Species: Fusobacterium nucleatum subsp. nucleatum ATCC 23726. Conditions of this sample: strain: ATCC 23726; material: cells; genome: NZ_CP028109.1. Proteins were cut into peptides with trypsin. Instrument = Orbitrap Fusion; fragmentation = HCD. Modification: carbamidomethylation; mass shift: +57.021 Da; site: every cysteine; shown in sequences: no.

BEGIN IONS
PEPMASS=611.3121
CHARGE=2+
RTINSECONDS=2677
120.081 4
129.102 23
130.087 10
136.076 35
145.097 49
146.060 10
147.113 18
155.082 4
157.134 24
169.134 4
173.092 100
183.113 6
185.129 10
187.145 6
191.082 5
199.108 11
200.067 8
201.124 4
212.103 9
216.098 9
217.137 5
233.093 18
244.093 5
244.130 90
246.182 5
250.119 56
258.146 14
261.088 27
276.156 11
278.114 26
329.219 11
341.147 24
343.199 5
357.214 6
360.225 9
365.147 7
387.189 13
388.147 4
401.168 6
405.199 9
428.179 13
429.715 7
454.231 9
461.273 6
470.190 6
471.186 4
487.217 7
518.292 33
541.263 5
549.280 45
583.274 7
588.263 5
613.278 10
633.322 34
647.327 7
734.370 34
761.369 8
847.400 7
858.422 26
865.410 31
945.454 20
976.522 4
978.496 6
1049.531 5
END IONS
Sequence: TAAIMTN(deam)GTNVK
Probability: 0.99
Modifications: deamidation on N7
Chemical formula: C50H88N14O19S
Mass error: +2.1 ppm
Explained intensity: 51%
Cleavages seen: 10 of 11
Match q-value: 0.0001
Source protein: Autotransporter domain-containing protein (HMPREF0397_1414, D5RDX9)
Position in protein: 1405-1416
Observed mass: 1220.610 Da
Order not shown by the fragments: T1-A2
Fragment ions: 129.102 is y1-18, 130.087 is y1-17, 145.097 is a2, 147.113 is y1, 155.082 is b2-18, 157.134 is AI-28 internal, 173.092 is b2, 185.129 is AI internal, 216.098 is TN internal, 244.130 is b3, 246.182 is y2, 329.219 is a4, 343.199 is y3-17, 357.214 is b4, 360.225 is y3, 388.147 is N(deam)GTN internal, 461.273 is y4, 518.292 is y5, 633.322 is y6, 734.370 is y7, 847.400 is y8-18, 865.410 is y8, 978.496 is y9, 1049.531 is y10